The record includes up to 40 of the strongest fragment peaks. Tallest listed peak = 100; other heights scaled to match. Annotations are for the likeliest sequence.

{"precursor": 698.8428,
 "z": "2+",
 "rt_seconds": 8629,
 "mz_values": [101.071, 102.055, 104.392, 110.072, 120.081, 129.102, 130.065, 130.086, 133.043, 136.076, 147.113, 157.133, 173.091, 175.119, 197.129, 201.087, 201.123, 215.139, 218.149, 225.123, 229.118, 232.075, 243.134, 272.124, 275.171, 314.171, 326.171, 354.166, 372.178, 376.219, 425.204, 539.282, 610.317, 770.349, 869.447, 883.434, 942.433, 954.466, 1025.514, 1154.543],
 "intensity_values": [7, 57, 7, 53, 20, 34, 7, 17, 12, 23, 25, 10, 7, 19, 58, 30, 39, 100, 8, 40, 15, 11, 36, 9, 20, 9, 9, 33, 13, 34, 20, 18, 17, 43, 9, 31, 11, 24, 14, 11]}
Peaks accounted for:
m/z 102.06: a1
m/z 129.10: y1-H2O
m/z 130.09: y1-NH3
m/z 133.04: C(cam) immonium
m/z 136.08: Y immonium
m/z 147.11: y1
m/z 173.09: int. EA-CO
m/z 201.09: int. EA
m/z 201.12: y2-NH3
m/z 215.14: a2
m/z 218.15: y2
m/z 225.12: b2-H2O
m/z 232.08: int. C(cam)A
m/z 243.13: b2
m/z 272.12: int. EAA
m/z 275.17: y3
m/z 314.17: int. LEA
m/z 354.17: b3-H2O
m/z 372.18: b3
m/z 376.22: y4
m/z 425.20: b4-H2O
m/z 539.28: y5
m/z 610.32: y6
m/z 770.35: y7
m/z 883.43: y8
m/z 954.47: y9
m/z 1025.51: y10
m/z 1154.54: y11
Best candidate: ELEAALC(cam)AYTGAK (firm, 99%)
Modifications: carbamidomethylation on C7 | Precursor mass error: +0.5 ppm | Bonds covered: 11 of 12 | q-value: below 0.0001 | Protein: DegT/DnrJ/EryC1/StrS aminotransferase family protein (L490_5011, A0ABR4RGA7) | Organism: Bordetella bronchiseptica

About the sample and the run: The sample was sourced from Bordetella bronchiseptica. French press lysis; ultracentrifugation into soluble and insoluble fractions; short SDS-PAGE stacking, one gel slice per sample, in-gel trypsin digestion; nanoLC C18 500 mm, 170 min gradient; Q Exactive HCD top-15 DDA. Sample details: material: cells; medium: Stainer-Scholte medium. Peptides were generated by digestion with trypsin. Analysis was carried out on Q Exactive.